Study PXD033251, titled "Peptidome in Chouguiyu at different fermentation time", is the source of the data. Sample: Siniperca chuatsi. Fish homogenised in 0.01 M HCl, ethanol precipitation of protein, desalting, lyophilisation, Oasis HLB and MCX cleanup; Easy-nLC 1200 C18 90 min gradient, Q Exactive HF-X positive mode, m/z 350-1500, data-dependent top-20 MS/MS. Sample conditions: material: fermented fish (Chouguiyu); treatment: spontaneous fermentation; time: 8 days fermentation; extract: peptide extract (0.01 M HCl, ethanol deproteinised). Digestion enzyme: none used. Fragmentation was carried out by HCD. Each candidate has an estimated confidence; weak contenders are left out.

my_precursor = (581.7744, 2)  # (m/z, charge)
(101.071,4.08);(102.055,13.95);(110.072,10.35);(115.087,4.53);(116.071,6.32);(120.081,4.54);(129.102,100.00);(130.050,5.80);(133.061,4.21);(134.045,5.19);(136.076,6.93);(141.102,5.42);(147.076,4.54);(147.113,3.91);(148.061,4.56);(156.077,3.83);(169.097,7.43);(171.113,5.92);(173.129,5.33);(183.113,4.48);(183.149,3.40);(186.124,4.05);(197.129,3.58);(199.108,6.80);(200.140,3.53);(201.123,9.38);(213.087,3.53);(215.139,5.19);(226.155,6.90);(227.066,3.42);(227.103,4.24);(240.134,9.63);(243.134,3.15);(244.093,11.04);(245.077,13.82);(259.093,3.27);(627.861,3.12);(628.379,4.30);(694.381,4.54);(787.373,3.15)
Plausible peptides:
1. TPGKMQGSLED (highly likely)
PTMs: none
Elemental formula: C47H79N13O19S
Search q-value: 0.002
Observed mass: 1161.534 Da
Assignments: y1 = 134.045, b2 = 199.108, b8 = 787.373, y2-H2O = 245.077, a2 = 171.113, Q immonium = 101.071, E immonium = 102.055